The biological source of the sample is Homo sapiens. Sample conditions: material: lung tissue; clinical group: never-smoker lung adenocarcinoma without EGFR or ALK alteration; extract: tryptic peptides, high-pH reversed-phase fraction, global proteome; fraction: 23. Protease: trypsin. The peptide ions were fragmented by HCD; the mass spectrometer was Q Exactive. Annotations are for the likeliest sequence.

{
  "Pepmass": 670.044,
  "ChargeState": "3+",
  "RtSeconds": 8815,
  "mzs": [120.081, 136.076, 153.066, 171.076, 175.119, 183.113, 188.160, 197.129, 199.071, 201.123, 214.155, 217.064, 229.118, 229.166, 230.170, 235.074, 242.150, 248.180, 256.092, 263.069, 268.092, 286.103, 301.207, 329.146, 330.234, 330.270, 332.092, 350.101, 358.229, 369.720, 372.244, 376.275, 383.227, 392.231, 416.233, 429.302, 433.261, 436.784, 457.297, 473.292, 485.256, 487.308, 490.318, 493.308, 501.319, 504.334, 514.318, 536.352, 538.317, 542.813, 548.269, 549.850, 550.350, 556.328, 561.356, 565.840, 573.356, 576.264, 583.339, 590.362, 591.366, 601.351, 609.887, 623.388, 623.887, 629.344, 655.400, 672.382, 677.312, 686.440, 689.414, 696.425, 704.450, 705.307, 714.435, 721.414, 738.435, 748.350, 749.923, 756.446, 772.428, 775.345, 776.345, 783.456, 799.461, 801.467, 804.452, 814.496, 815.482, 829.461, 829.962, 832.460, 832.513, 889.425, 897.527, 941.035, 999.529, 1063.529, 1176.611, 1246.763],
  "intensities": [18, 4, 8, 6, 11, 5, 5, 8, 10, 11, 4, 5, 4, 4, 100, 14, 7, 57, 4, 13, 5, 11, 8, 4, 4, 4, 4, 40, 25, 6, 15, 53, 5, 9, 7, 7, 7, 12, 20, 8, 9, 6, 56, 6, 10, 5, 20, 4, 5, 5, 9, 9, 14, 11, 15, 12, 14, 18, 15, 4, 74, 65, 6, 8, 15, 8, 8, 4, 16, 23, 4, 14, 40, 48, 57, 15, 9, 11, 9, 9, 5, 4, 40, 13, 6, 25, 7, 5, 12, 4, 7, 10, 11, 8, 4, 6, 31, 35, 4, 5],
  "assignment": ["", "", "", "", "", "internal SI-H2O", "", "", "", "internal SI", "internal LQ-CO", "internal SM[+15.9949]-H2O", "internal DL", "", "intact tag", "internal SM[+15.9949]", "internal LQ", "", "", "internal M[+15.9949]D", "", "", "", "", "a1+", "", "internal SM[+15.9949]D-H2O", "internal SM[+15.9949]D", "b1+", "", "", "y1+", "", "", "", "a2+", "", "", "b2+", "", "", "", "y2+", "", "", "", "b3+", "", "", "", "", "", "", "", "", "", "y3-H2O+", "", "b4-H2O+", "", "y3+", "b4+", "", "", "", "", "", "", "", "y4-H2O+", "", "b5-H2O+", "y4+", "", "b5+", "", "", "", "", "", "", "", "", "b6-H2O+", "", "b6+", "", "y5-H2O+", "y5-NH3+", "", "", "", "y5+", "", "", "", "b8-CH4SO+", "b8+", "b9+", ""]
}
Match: [+229.1629]-QVGSISM[+15.9949]DLQLTNK[+229.1629] (99%)
Modifications: a TMT 6/10/11-plex tag on the N-terminus, oxidation on M7 and a TMT 6/10/11-plex tag on K14
Calculated monoisotopic mass: 2007.1076 Da
Bond coverage: 12 of 13
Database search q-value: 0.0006
Organism: Homo sapiens
Neutral mass: 2007.110 Da
Stretches of unproven order: M7-D8